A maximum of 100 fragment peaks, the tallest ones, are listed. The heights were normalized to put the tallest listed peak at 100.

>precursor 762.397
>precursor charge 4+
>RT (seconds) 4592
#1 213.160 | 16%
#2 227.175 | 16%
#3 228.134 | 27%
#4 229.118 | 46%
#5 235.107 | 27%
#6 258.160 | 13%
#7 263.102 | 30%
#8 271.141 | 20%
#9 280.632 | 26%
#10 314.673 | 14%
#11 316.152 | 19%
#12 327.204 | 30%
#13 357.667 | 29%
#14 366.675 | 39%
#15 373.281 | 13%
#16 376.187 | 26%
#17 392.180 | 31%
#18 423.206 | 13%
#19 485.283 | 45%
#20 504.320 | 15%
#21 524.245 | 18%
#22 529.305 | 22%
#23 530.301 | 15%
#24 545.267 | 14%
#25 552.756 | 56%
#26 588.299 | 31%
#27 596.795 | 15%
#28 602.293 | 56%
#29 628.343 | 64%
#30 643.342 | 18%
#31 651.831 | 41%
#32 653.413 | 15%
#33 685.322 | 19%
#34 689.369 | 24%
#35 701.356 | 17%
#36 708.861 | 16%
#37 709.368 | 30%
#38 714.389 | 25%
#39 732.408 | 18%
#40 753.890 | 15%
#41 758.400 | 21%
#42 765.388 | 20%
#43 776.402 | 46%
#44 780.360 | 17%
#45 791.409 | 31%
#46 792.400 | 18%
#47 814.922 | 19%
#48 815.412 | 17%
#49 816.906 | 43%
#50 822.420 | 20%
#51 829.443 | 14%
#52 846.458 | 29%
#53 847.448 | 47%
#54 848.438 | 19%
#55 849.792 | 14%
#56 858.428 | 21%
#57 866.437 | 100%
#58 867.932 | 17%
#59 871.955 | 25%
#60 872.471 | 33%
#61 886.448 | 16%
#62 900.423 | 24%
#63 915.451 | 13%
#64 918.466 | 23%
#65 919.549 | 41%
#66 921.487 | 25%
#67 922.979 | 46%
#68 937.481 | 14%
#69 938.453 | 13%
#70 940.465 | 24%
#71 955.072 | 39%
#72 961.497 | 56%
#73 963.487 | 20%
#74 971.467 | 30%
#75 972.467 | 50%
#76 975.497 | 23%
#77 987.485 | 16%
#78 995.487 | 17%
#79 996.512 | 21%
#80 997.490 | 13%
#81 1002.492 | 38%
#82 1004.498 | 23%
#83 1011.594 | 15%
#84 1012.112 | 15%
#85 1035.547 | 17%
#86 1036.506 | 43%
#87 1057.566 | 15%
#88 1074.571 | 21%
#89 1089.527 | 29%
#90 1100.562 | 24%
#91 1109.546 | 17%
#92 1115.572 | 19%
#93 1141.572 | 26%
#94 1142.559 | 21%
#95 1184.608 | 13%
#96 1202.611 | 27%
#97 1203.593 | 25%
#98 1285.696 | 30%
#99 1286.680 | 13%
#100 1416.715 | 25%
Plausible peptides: {"EAVRYINENLIVNTDELGRDCLINAAK": "90%"}
Modified residues: none
Intensity explained: 23%
Bonds covered: 10 of 26
From protein: T-complex protein 1 subunit alpha (TCP1, P17987)
Position in protein: 127-153
Organism: Homo sapiens
Precursor neutral mass: 3045.559 Da
Residues whose order the peaks leave open: E1-I6, N13-T14, D15-E16, L17-R19, D20-K27
Marked peaks: 327.204 int IVN | 545.267 b9(2+) | 602.293 b5-17 | 643.342 y12-17(2+) | 709.368 y13(2+) | 714.389 b6-18 | 732.408 b6 | 816.906 y15(2+) | 846.458 b7 | 847.448 y8 | 866.437 y16(2+) | 922.979 y17(2+) | 937.481 b16(2+) | 975.497 b8 | 1089.527 b9 | 1100.562 b19(2+) | 1184.608 b10-18 | 1202.611 b10

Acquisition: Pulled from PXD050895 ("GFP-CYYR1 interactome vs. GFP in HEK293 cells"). This sample is of Homo sapiens origin. Recorded for this sample: strain: HEK293; material: cell lysate; extract: GFP-Trap affinity pull-down. Peptides were produced with trypsin as the protease. These are HCD spectra acquired on Q Exactive HF-X.